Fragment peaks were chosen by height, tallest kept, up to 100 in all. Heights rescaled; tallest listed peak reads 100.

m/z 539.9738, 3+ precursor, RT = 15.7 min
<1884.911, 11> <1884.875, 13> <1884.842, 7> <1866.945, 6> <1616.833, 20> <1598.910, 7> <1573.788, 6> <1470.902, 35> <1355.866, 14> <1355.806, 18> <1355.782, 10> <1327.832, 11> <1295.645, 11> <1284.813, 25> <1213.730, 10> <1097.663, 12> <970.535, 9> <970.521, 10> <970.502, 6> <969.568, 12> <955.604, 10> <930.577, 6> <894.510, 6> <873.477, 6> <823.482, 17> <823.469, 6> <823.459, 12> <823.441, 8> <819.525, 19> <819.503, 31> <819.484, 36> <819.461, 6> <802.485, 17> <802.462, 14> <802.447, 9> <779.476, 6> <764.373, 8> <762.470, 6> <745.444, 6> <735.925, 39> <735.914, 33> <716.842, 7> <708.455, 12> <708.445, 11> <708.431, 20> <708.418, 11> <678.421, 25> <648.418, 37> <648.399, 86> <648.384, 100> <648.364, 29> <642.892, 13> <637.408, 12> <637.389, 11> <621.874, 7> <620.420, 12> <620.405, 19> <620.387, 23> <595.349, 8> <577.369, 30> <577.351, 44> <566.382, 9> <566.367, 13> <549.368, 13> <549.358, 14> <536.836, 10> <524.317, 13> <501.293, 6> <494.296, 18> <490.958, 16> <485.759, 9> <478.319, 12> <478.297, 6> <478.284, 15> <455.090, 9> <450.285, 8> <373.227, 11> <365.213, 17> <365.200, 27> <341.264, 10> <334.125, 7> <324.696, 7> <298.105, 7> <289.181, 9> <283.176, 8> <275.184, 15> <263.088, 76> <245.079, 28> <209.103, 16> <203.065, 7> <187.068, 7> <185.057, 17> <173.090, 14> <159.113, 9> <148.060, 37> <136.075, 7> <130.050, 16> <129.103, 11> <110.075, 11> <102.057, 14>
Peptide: AHRIVAPGKGILAADE, confident, 99%
Mods: none
Elemental formula: C71H120N22O21
Precursor error: -0.2 ppm
Explained intensity: 39%
Protein match: Fructose-bisphosphate aldolase A (ALDOA, P04075)
Position in protein: 20-35
Measured neutral mass: 1616.900 Da
What each peak is: 148.060 is y1 | 263.088 is y2 | 334.125 is y3 | 873.477 is y9 | 970.521 is y10 | 485.759 is y10(2+) | 209.103 is b2 | 365.200 is b3 | 478.284 is b4 | 577.351 is b5 | 289.181 is b5(2+) | 648.399 is b6 | 324.696 is b6(2+) | 745.444 is b7 | 373.227 is b7(2+) | 802.462 is b8 | 930.577 is b9 | 494.296 is b10(2+) | 1213.730 is b12 | 1284.813 is b13 | 642.892 is b13(2+) | 1355.806 is b14 | 678.421 is b14(2+) | 735.925 is b15(2+) | 130.050 is y1-H2O | 245.079 is y2-H2O | 969.568 is b10-H2O | 549.358 is a5 | 1327.832 is a14 | 283.176 is internal-PGK | 566.367 is internal-PGKGIL

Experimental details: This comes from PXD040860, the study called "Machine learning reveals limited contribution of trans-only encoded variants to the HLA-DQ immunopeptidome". Source species: Homo sapiens. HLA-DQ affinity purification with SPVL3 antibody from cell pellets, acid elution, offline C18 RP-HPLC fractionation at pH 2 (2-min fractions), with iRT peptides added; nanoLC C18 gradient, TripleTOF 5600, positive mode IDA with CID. Enzyme field: none; sample not digested. Recorded on TripleTOF 5600.